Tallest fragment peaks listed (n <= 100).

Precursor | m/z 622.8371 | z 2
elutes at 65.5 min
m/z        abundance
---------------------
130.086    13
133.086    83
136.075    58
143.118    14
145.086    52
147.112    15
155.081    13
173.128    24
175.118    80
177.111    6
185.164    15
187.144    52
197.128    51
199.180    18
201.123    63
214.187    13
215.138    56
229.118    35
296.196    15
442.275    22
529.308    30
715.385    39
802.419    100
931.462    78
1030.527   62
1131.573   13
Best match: ITVESWSPLGR (confidence 0.99)
Modifications: none
Formula: C56H89N15O17
Monoisotopic mass: 1243.6561 Da
Matched intensity: 71%
Bond coverage: 8 of 10
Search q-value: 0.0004
Neutral mass: 1243.660 Da
Peak annotations:
y7	802.42
y1	175.12
y8	931.46
int(TV)	201.12
y9	1030.53
b2	215.14
a2	187.14
b2-H2O	197.13
y6	715.39
int(VE)	229.12
y5	529.31
int(TV-CO)	173.13
y4	442.28
b3-H2O	296.20
y10	1131.57

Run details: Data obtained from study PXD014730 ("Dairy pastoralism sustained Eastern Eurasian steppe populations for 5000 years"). Ancient dental calculus from individuals at archaeological sites in the Eastern Eurasian steppe was analysed by shotgun proteomics to detect dietary milk proteins. The aim was to date the onset of ruminant and horse dairying across about 5000 years. Sample details: organism: Homo sapiens (ancient); material: dental calculus; extract: demineralized, SP3 protein extraction. Digestion protease: trypsin. The experiment used Q Exactive as its mass spectrometer.